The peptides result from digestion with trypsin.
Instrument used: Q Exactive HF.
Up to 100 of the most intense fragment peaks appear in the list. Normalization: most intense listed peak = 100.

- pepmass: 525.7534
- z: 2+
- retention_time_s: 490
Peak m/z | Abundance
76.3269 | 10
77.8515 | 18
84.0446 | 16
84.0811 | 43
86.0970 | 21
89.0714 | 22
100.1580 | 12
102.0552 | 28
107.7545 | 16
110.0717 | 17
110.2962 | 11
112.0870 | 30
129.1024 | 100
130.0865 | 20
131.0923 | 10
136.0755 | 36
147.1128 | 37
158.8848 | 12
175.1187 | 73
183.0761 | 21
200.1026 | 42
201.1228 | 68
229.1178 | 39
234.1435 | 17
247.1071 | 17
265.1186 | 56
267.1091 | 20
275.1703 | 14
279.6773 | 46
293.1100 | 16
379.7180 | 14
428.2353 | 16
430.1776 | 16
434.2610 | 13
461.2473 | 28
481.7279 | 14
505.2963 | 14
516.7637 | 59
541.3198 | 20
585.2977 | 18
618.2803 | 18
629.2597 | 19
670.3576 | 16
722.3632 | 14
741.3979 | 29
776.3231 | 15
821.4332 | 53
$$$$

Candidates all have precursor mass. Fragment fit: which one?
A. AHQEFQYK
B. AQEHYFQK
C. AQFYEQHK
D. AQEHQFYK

AQEHYFQK, option B. Match counts for b and y ions: 2 for A, 7 for B, 2 for C and 4 for D.

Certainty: 99%
Marked peaks: 129.1024 y1-H2O, 84.0811 immonium K-NH3, 200.1026 b2, 147.1128 y1, 136.0755 immonium Y, 102.0552 immonium E, 183.0761 b2-NH3, 130.0865 y1-NH3, 629.2597 b5, 585.2977 y4, 110.0717 immonium H, 84.0446 immonium E-H2O, 776.3231 b6, 275.1703 y2, 722.3632 y5, 481.7279 y7-NH3^2